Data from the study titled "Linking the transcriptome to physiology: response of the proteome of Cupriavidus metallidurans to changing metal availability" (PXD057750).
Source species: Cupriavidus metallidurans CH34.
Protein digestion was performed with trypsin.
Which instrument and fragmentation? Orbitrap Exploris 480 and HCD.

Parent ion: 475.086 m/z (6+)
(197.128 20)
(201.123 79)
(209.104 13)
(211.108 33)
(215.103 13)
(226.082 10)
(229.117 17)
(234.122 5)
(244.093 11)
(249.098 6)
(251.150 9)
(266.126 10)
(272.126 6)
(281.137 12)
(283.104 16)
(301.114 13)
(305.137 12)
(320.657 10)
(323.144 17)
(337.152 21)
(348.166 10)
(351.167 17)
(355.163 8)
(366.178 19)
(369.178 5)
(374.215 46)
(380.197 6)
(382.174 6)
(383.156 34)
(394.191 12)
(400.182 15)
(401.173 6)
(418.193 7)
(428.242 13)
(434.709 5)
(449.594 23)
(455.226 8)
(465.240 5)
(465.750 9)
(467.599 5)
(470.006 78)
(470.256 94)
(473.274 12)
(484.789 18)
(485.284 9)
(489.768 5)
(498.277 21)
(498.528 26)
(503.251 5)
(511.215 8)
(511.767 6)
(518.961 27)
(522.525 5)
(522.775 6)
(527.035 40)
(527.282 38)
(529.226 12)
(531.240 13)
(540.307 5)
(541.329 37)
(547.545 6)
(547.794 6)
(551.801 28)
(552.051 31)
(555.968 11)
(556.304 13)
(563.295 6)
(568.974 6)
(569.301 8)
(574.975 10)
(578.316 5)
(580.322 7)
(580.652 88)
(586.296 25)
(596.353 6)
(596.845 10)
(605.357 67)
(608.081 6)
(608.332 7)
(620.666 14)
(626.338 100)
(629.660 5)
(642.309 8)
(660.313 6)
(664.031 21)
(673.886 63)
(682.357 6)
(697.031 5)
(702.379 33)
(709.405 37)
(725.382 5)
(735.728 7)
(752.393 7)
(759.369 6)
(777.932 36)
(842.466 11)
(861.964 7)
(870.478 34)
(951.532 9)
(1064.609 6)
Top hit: EVGDQLVDIHGQHAHQLLLRPDAQR
Assignment confidence: firm
Molecular formula: C122H197N41O38
Calculated monoisotopic mass: 2844.4743 Da
Organism: Cupriavidus metallidurans
Measured neutral mass: 2844.472 Da
Order not shown by the fragments: E1-V2, G3-D4, G11-Q12, L19-R20, P21-D22, A23-R25
Fragment matches: 201.123 a2, 209.104 HA internal, 211.108 b2-H2O, 215.103 VD internal, 229.117 b2, 244.093 DQ internal, 251.150 IH internal, 266.126 QH internal, 272.126 VGD internal, 301.114 GDQ internal, 323.144 HGQ internal, 366.178 DIH internal, 374.215 y3, 383.156 b4-H2O, 400.182 VGDQ internal, 401.173 b4, 428.242 y7²⁺, 449.594 y11³⁺, 473.274 y12³⁺, 484.789 y8²⁺, 511.215 b5-H2O, 518.961 y13³⁺, 529.226 b5, 541.329 y9²⁺, 580.652 y15³⁺, 586.296 y5, 596.353 y10-H2O²⁺, 596.845 y10-NH3²⁺, 605.357 y10²⁺, 626.338 y16³⁺, 642.309 b6, 664.031 y17³⁺, 673.886 y11²⁺, 702.379 y18³⁺, 709.405 y12²⁺, 777.932 y13²⁺, 861.964 y15-NH3²⁺, 870.478 y15²⁺, 951.532 y8-NH3, 1064.609 y9-NH3